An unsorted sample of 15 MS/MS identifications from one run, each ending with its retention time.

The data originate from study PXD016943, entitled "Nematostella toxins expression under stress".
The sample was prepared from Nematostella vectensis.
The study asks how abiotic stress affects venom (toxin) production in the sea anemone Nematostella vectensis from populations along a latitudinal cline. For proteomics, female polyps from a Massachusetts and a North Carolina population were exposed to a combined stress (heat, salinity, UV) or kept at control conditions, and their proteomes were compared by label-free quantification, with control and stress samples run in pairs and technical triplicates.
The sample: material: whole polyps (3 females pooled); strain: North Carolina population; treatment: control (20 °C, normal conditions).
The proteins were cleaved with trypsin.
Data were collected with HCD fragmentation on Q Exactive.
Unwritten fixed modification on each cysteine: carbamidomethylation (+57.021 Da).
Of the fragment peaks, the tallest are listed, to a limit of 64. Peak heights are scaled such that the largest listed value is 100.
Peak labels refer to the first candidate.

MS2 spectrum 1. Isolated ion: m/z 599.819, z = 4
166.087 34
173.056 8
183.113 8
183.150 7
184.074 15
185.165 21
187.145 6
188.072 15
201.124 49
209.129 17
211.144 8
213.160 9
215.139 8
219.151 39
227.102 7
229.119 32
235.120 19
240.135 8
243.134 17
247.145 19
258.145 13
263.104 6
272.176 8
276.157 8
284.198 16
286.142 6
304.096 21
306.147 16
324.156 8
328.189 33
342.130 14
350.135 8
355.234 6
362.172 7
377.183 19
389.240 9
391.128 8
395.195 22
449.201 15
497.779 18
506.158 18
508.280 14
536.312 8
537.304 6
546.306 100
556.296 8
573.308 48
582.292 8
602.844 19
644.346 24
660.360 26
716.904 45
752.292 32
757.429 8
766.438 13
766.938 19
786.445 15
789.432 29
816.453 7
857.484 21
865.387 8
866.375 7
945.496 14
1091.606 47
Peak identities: 276.157 [y2 +EK], 389.240 [y3 +L], 536.312 [y4 +F], 786.445 [y6 +HI], 857.484 [y7 +A], 497.779 [y8++ +H], 1091.606 [y9 +P], 546.306 [y9++], 602.844 [y10++ +I], 660.360 [y11++ +D], 716.904 [y12++ +L], 766.438 [y13++ +V], 247.145 [b2 +VF], 362.172 [b3 +D], 449.201 [b4 +S], 752.292 [b7 +MGD], 865.387 [b8 +I], 258.145 [y2-H2O], 537.304 [y9-H2O++], 757.429 [y13-H2O++], 219.151 [a2], 173.056 [internal GD], 183.150 [internal IP-CO], 185.165 [internal IV-CO], 201.124 [internal DI-CO], 211.144 [internal IP], 213.160 [internal IV], 215.139 [internal LE-CO], 229.119 [internal DI], 235.120 [internal PH], 243.134 [internal LE], 263.104 [internal FD], 286.142 [internal GDI], 304.096 [internal MGD], 328.189 [internal DIV], 350.135 [internal FDS], 391.128 [internal DSMG], 556.296 [internal PHAHI], 766.938 [y13++ isotope]
Candidate sequences: {"VFDSMGDIVLDIPHAHIFLEK": "99%"}
tR = 125.1 min

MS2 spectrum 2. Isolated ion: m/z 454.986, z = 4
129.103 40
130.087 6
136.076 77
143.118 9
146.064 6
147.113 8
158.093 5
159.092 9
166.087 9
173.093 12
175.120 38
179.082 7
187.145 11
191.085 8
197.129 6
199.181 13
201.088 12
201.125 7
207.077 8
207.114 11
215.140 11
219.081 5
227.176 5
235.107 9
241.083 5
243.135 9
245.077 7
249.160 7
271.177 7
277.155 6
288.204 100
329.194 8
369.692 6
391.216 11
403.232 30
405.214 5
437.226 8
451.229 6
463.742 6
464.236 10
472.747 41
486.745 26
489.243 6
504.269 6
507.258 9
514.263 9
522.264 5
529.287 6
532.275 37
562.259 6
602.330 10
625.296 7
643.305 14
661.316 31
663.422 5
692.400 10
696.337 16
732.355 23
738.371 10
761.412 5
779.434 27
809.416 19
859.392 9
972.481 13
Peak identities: 175.120 [y1 +R], 288.204 [y2 +L], 403.232 [y3 +D], 532.275 [y4 +E], 661.316 [y5 +E], 732.355 [y6 +A], 166.087 [b4+++], 625.296 [b5 +E], 369.692 [b6++ +I], 451.229 [b7++ +Y], 972.481 [b8 +A], 486.745 [b8++], 158.093 [y1-NH3], 271.177 [y2-NH3], 514.263 [y4-H2O], 643.305 [y5-H2O], 173.093 [internal AE-CO], 201.088 [internal AE], 207.114 [internal YA-CO], 215.140 [internal EI-CO], 235.107 [internal YA], 243.135 [internal EI], 245.077 [internal ED], 249.160 [internal IY-CO], 277.155 [internal IY], 136.076 [immonium Y]
Candidate sequences: {"HTKEEIYAIAEEDLR": "99%"}
tR = 80.4 min

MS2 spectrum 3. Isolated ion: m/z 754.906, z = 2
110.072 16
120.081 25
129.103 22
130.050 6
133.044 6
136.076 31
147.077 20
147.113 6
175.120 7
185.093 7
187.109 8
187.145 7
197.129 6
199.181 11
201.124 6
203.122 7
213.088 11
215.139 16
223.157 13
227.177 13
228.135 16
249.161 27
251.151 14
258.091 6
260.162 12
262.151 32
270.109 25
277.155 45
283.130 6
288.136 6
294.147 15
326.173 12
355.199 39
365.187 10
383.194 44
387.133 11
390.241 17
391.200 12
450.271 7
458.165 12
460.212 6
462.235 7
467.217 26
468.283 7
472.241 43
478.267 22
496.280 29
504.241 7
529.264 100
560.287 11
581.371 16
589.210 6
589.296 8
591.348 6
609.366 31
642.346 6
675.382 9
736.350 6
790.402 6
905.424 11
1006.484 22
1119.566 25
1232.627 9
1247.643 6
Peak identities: 175.120 [y1 +R], 262.151 [y2 +S], 675.382 [y6], 790.402 [y7 +D], 905.424 [y8 +D], 1006.484 [y9 +T], 1119.566 [y10 +L], 560.287 [y10++], 1232.627 [y11 +I], 277.155 [b2 +LY], 390.241 [b3 +I], 1247.643 [b11], 249.161 [a2], 136.076 [immonium Y]
Candidate sequences: {"LYILTDDGKLDSR": "99%"}
tR = 81.5 min

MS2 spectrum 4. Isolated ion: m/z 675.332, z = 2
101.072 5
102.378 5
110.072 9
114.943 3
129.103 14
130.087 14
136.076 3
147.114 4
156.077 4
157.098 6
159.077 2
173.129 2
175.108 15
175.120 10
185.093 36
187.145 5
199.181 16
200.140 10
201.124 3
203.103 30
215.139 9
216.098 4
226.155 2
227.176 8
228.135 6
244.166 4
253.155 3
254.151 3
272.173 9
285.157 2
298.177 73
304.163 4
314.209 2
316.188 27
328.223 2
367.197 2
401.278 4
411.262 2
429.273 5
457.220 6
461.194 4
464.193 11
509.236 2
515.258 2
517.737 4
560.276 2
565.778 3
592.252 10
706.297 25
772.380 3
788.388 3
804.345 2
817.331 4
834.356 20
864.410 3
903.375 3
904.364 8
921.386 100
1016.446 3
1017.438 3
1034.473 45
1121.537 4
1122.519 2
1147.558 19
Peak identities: 175.120 [y1 +R], 304.163 [y2 +E], 464.193 [y3 +C], 592.252 [y4 +Q], 706.297 [y5 +N], 834.356 [y6 +Q], 921.386 [y7 +S], 461.194 [y7++], 1034.473 [y8 +L], 517.737 [y8++], 1147.558 [y9 +L], 203.103 [b2 +TT], 316.188 [b3 +L], 429.273 [b4 +L], 817.331 [y6-NH3], 903.375 [y7-H2O], 904.364 [y7-NH3], 1017.438 [y8-NH3], 185.093 [b2-H2O], 298.177 [b3-H2O], 411.262 [b4-H2O], 175.108 [a2], 401.278 [a4], 173.129 [internal LS-CO], 187.145 [internal TL-CO], 199.181 [internal LL-CO], 201.124 [internal LS], 215.139 [internal TL], 216.098 [internal SQ], 227.176 [internal LL], 314.209 [internal LLS], 328.223 [internal TLL], 101.072 [immonium Q]
Candidate sequences: {"TTLLSQNQCER": "99%"}
tR = 42.4 min

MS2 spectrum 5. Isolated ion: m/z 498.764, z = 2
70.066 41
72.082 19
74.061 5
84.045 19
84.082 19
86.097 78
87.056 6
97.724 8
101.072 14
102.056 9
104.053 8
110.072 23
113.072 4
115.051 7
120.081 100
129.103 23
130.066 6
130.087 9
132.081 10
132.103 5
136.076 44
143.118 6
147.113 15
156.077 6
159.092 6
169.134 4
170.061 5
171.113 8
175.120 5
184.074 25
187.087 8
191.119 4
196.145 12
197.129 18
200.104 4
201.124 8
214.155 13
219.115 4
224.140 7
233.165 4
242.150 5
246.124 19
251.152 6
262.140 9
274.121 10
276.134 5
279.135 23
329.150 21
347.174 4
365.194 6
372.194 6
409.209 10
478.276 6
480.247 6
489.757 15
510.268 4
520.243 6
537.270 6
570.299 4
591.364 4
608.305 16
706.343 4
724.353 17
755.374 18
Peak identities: 147.113 [y1 +K], 262.140 [y2 +D], 409.209 [y3 +F], 537.270 [y4 +Q], 608.305 [y5 +A], 755.374 [y6 +F], 242.150 [b2 +QL], 129.103 [y1-H2O], 130.087 [y1-NH3], 520.243 [y4-NH3], 224.140 [b2-H2O], 372.194 [b3-NH3], 570.299 [b5-H2O], 101.072 [a1], 214.155 [a2], 489.757 [prec-H2O++], 347.174 [internal FAQ], 84.045 [immonium Q-NH3], 84.082 [immonium K-NH3], 86.097 [immonium L/I], 120.081 [immonium F]
Candidate sequences: {"QLFAQFDK": "99%"}
tR = 79.0 min

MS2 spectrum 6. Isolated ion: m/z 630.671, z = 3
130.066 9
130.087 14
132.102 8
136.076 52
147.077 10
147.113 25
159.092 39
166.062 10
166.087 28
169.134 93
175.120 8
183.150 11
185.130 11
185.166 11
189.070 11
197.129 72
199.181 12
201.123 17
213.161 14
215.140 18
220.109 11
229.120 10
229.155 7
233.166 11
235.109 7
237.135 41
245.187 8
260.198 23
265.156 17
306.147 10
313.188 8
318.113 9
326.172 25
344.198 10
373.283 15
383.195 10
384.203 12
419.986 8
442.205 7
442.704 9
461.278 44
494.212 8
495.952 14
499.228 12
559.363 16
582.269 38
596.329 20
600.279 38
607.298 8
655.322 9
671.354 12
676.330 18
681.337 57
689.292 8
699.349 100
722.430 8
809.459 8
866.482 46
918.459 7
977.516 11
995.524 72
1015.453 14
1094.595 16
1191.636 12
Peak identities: 147.113 [y1 +K], 260.198 [y2 +L], 373.283 [y3 +I], 559.363 [y4 +W], 722.430 [y5 +Y], 809.459 [y6 +S], 866.482 [y7 +G], 995.524 [y8 +E], 1094.595 [y9 +V], 1191.636 [y10 +P], 596.329 [y10++], 237.135 [b2 +VH], 384.203 [b3 +F], 499.228 [b4 +D], 600.279 [b5 +T], 699.349 [b6 +V], 130.087 [y1-NH3], 977.516 [y8-H2O], 582.269 [b5-H2O], 681.337 [b6-H2O], 671.354 [a6], 169.134 [internal VP-CO], 197.129 [internal VP], 201.123 [internal TV], 229.120 [internal VE], 326.172 [internal PVE], 383.195 [internal PVEG], 136.076 [immonium Y], 159.092 [immonium W]
Candidate sequences: {"VHFDTVPVEGSYWILK": "99%"}
tR = 111.4 min

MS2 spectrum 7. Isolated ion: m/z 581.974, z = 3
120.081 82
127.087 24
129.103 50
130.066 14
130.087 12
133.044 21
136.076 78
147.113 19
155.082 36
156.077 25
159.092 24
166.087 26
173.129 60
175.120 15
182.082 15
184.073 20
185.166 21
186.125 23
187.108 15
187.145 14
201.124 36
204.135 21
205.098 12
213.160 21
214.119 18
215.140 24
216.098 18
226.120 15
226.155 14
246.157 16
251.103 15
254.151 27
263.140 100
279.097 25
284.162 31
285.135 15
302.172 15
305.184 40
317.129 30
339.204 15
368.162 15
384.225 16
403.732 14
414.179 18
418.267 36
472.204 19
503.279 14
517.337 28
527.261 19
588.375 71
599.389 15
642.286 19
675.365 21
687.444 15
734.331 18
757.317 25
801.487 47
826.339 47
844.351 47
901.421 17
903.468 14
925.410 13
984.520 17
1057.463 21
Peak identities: 147.113 [y1 +K], 204.135 [y2 +G], 305.184 [y3 +T], 418.267 [y4 +L], 517.337 [y5 +V], 588.375 [y6 +A], 687.444 [y7 +V], 801.487 [y8 +N], 285.135 [b2 +HF], 414.179 [b3 +E], 527.261 [b4 +I], 642.286 [b5 +D], 757.317 [b6 +D], 844.351 [b7 +S], 1057.463 [b9 +VN], 129.103 [y1-H2O], 130.087 [y1-NH3], 186.125 [y2-H2O], 187.108 [y2-NH3], 201.124 [y4-NH3++], 826.339 [b7-H2O], 925.410 [b8-H2O], 384.225 [internal VNVA], 120.081 [immonium F]
Candidate sequences: {"HFEIDDSVNVAVLTGK": "99%"}
tR = 101.5 min

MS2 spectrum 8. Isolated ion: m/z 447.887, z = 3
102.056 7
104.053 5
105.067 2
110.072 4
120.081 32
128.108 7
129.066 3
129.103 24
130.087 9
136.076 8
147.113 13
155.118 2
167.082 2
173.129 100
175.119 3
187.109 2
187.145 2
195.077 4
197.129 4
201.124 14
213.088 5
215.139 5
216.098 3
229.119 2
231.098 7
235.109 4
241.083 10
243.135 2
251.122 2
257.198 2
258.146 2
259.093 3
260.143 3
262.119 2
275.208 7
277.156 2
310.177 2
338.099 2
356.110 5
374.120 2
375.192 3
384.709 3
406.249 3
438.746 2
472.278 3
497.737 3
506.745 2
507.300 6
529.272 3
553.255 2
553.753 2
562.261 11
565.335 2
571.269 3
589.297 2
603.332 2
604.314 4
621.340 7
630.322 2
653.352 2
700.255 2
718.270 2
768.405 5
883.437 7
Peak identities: 147.113 [y1 +K], 275.208 [y2 +K], 406.249 [y3 +M], 507.300 [y4 +T], 621.340 [y5 +N], 768.405 [y6 +F], 384.709 [y6++], 883.437 [y7 +D], 506.745 [y8++ +E], 571.269 [y9++ +E], 201.124 [b2 +SI], 129.103 [y1-H2O], 130.087 [y1-NH3], 257.198 [y2-H2O], 603.332 [y5-H2O], 604.314 [y5-NH3], 497.737 [y8-H2O++], 562.261 [y9-H2O++], 173.129 [a2], 215.139 [internal IE-CO], 216.098 [internal NT], 231.098 [internal EE-CO], 241.083 [internal EE-H2O], 243.135 [internal IE], 259.093 [internal EE], 260.143 [internal MK], 262.119 [internal FN], 356.110 [internal EED-H2O], 374.120 [internal EED], 102.056 [immonium E], 104.053 [immonium M], 120.081 [immonium F]
Candidate sequences: {"SIEEDFNTMKK": "99%"}
tR = 46.9 min

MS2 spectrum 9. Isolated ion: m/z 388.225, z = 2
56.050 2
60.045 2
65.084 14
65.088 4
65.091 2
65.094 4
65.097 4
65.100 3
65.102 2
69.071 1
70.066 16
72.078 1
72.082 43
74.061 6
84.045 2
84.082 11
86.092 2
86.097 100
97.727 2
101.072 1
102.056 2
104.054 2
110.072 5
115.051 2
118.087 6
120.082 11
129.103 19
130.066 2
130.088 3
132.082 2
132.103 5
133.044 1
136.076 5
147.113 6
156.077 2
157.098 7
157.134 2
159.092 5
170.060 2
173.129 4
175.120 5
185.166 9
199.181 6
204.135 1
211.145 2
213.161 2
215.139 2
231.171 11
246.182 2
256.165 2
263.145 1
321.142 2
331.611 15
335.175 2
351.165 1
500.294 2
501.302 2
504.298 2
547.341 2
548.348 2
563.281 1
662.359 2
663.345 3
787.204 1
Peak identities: 147.113 [y1 +K], 204.135 [y2 +G], 335.175 [y3 +M], 563.281 [y5 +DI], 662.359 [y6 +V], 213.161 [b2 +IV], 129.103 [y1-H2O], 130.088 [y1-NH3], 185.166 [a2], 72.082 [immonium V], 84.082 [immonium K-NH3], 86.097 [immonium L/I], 104.054 [immonium M]
Candidate sequences: {"IVDIMGK": "95%"}
tR = 55.5 min

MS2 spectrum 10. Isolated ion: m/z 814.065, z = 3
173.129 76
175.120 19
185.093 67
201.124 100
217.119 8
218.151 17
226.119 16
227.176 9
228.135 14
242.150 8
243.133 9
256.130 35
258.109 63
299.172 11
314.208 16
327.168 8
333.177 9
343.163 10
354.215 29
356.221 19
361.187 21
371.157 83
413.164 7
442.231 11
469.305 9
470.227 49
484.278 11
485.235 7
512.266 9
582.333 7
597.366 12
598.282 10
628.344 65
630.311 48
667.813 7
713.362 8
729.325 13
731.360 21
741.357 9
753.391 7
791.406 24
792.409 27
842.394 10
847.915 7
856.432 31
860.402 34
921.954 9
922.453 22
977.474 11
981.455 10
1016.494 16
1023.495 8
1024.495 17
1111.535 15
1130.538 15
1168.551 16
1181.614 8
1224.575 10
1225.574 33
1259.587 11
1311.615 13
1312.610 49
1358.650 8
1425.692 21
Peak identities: 218.151 [y2 +AK], 333.177 [y3 +D], 630.311 [y6 +PAE], 731.360 [y7 +T], 860.402 [y8 +E], 1016.494 [y10 +GV], 1130.538 [y11 +N], 1259.587 [y12 +E], 1358.650 [y13 +V], 856.432 [y16++ +PQK], 921.954 [y17++ +M], 185.093 [b2 +(ac)-AA], 256.130 [b3 +A], 371.157 [b4 +D], 470.227 [b5 +V], 598.282 [b6 +Q], 729.325 [b7 +M], 1181.614 [b11], 741.357 [b14++ +ENG], 201.124 [y2-NH3], 842.394 [y8-H2O], 847.915 [y16-NH3++], 977.474 [y18-NH3++], 228.135 [a3], 343.163 [a4], 442.231 [a5], 226.119 [internal PQ], 258.109 [internal AAD], 354.215 [internal PQK]
Candidate sequences: {"(ac)-AAADVQMPQKVENGVETPAEDAK": "99%"}
tR = 85.5 min

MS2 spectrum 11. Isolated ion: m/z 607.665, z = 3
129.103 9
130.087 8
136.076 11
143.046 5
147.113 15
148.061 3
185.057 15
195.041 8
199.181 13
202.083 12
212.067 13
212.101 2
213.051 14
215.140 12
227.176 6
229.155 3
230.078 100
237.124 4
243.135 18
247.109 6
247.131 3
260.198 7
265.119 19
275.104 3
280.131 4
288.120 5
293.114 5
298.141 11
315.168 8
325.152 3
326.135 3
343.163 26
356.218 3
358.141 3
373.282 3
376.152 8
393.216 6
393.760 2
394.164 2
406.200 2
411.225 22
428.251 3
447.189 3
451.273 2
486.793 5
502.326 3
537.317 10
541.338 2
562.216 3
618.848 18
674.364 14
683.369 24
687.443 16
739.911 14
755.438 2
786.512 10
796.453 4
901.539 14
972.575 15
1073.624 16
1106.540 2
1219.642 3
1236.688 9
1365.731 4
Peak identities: 147.113 [y1 +K], 260.198 [y2 +L], 373.282 [y3 +L], 502.326 [y4 +E], 687.443 [y6 +GK], 786.512 [y7 +V], 393.760 [y7++], 901.539 [y8 +D], 451.273 [y8++], 972.575 [y9 +A], 486.793 [y9++], 1073.624 [y10 +T], 537.317 [y10++], 1236.688 [y11 +Y], 618.848 [y11++], 1365.731 [y12 +E], 683.369 [y12++], 739.911 [y13++ +I], 796.453 [y14++ +L], 230.078 [b2 +DN], 343.163 [b3 +L], 129.103 [y1-H2O], 130.087 [y1-NH3], 674.364 [y12-H2O++], 212.067 [b2-H2O], 213.051 [b2-NH3], 325.152 [b3-H2O], 326.135 [b3-NH3], 202.083 [a2], 315.168 [a3], 199.181 [internal LI-CO], 215.140 [internal IE-CO], 227.176 [internal LI], 237.124 [internal YT-CO], 243.135 [internal IE], 247.109 [internal YT-H2O], 265.119 [internal YT], 275.104 [internal EY-H2O], 288.120 [internal TAD], 293.114 [internal EY], 356.218 [internal LIE], 376.152 [internal EYT-H2O], 394.164 [internal EYT], 406.200 [internal IEY], 428.251 [internal GKEL], 136.076 [immonium Y]
Candidate sequences: {"DNLIEYTADVGKELLK": "99%"}
tR = 130.6 min

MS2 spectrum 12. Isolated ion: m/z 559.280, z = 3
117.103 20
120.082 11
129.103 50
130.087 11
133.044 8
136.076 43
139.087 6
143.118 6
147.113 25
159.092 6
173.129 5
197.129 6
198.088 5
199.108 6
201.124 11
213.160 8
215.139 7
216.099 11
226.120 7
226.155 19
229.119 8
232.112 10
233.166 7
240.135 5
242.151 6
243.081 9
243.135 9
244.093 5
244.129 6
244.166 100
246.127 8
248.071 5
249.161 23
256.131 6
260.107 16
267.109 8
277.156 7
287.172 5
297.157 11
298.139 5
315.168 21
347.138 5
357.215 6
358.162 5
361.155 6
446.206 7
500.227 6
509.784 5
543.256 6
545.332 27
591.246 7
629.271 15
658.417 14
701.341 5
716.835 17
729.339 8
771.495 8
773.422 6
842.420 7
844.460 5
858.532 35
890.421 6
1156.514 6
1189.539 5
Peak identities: 147.113 [y1 +K], 244.166 [y2 +P], 277.156 [b2 +YL], 543.256 [b4 +EH], 729.339 [b5 +W], 842.420 [b6 +L], 1189.539 [b9 +SME], 716.835 [b11++ +KD], 129.103 [y1-H2O], 130.087 [y1-NH3], 226.155 [y2-H2O], 249.161 [a2], 701.341 [a5], 136.076 [immonium Y], 159.092 [immonium W]
Candidate sequences: {"YLEHWLSMEKDPK": "99%"}
tR = 75.7 min

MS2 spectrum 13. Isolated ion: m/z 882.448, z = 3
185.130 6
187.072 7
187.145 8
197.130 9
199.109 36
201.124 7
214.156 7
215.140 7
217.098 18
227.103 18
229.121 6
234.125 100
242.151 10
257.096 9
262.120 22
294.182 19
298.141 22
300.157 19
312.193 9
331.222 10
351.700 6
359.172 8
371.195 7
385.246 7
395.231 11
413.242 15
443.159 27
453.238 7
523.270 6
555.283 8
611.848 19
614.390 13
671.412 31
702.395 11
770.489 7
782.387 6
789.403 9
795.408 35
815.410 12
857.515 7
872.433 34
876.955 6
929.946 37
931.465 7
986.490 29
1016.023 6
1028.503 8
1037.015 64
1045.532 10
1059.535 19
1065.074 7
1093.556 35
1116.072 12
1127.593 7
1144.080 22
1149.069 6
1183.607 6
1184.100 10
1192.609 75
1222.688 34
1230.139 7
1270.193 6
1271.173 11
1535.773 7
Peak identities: 331.222 [y2 +RR], 702.395 [y5 +EIE], 351.700 [y5++], 1045.532 [y8 +DLD], 523.270 [y8++], 815.410 [y14++], 872.433 [y15++ +N], 929.946 [y16++ +D], 986.490 [y17++ +L], 1037.015 [y18++ +T], 1093.556 [y19++ +L], 1144.080 [y20++ +T], 1192.609 [y21++ +P], 795.408 [y21+++], 262.120 [b2 +NF], 359.172 [b3 +P], 1028.503 [y8-NH3], 1183.607 [y21-H2O++], 1184.100 [y21-NH3++], 234.125 [a2], 187.145 [internal TL-CO], 197.130 [internal TL-H2O], 199.109 [internal PT], 201.124 [internal LD-CO], 215.140 [internal TL], 229.121 [internal LD], 294.182 [internal PTL-H2O], 300.157 [internal AEV], 312.193 [internal PTL], 413.242 [internal PTLT]
Candidate sequences: {"NFPTLTLDNGAEVLDDLDEIERR": "99%"}
tR = 135.1 min

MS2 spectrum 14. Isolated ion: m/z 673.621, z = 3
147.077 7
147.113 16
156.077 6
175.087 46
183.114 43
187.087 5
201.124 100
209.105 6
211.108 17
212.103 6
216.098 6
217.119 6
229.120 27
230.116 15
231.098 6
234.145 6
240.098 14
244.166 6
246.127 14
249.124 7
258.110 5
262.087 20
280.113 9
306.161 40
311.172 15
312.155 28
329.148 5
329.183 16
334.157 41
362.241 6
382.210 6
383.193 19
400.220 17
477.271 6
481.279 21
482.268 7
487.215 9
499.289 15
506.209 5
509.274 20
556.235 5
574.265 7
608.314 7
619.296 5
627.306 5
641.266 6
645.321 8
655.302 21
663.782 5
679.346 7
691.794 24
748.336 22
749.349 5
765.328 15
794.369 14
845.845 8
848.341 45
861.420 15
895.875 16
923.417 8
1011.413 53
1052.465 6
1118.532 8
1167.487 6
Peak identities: 147.113 [y1 +K], 234.145 [y2 +S], 362.241 [y3 +K], 477.271 [y4 +D], 608.314 [y5 +M], 679.346 [y6 +A], 794.369 [y7 +D], 923.417 [y8 +E], 1052.465 [y9 +E], 1167.487 [y10 +D], 641.266 [y11++ +N], 691.794 [y12++ +T], 765.328 [y13++ +F], 895.875 [y15++ +TC], 229.120 [b2 +EV], 217.119 [y2-NH3], 211.108 [b2-H2O], 312.155 [b3-H2O], 201.124 [a2]
Candidate sequences: {"EVTCFTNDEEDAMDKSK": "99%"}
tR = 55.9 min

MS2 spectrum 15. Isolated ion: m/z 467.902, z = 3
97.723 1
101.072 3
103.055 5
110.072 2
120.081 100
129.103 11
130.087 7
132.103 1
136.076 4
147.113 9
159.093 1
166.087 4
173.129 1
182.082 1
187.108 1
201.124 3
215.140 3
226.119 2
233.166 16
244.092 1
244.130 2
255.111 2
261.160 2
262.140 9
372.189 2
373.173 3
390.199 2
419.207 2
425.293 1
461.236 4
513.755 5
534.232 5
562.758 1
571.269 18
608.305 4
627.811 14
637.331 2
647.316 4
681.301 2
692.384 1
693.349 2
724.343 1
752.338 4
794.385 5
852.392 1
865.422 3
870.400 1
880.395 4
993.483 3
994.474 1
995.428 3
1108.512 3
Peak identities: 147.113 [y1 +K], 262.140 [y2 +D], 390.199 [y3 +Q], 461.236 [y4 +A], 608.305 [y5 +F], 870.400 [y7 +FD], 513.755 [y8++ +R], 571.269 [y9++ +D], 627.811 [y10++ +L], 261.160 [b2 +FL], 794.385 [b6], 129.103 [y1-H2O], 130.087 [y1-NH3], 244.130 [y2-H2O], 372.189 [y3-H2O], 373.173 [y3-NH3], 852.392 [y7-H2O], 562.758 [y9-NH3++], 994.474 [b8-H2O], 233.166 [a2], 244.092 [internal QD], 419.207 [internal DRF], 534.232 [internal DRFD], 101.072 [immonium Q], 120.081 [immonium F]
Candidate sequences: {"FLDRFDFAQDK": "99%"}
tR = 88.0 min